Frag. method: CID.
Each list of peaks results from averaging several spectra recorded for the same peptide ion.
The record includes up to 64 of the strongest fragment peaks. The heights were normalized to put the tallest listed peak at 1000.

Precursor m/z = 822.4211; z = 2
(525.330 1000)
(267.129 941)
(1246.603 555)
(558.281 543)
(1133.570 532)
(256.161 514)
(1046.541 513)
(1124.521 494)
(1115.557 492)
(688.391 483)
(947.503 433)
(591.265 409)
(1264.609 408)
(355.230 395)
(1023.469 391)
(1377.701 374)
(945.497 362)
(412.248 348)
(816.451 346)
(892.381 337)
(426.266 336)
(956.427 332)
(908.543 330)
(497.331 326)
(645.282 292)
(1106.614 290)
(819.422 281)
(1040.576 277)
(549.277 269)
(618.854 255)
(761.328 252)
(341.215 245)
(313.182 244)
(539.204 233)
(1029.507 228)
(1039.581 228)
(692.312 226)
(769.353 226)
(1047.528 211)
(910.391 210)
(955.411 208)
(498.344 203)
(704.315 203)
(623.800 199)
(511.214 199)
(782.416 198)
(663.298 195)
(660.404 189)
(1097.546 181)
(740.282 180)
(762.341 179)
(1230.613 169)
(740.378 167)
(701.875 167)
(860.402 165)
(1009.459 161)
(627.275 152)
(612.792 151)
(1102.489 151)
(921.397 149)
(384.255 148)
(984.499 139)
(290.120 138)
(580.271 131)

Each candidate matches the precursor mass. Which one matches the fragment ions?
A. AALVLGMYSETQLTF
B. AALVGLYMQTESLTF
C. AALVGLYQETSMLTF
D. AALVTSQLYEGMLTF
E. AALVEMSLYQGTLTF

Answer: C

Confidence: 0.99
Annotation: 267.129 -> y2+; 956.427 -> y8+; 256.161 -> b3+; 355.230 -> b4+; 412.248 -> b5+; 525.330 -> b6+; 688.391 -> b7+; 816.451 -> b8+; 945.497 -> b9+; 1046.541 -> b10+; 1133.570 -> b11+; 1264.609 -> b12+; 1377.701 -> b13+; 580.271 -> y5-H2O+; 1102.489 -> y9-NH3+; 1029.507 -> b10-NH3+; 1115.557 -> b11-H2O+; 1246.603 -> b12-H2O+; 384.255 -> a5+; 497.331 -> a6+; 660.404 -> a7+; 341.215 -> internal-ALVG; 1047.528 -> b10+ isotope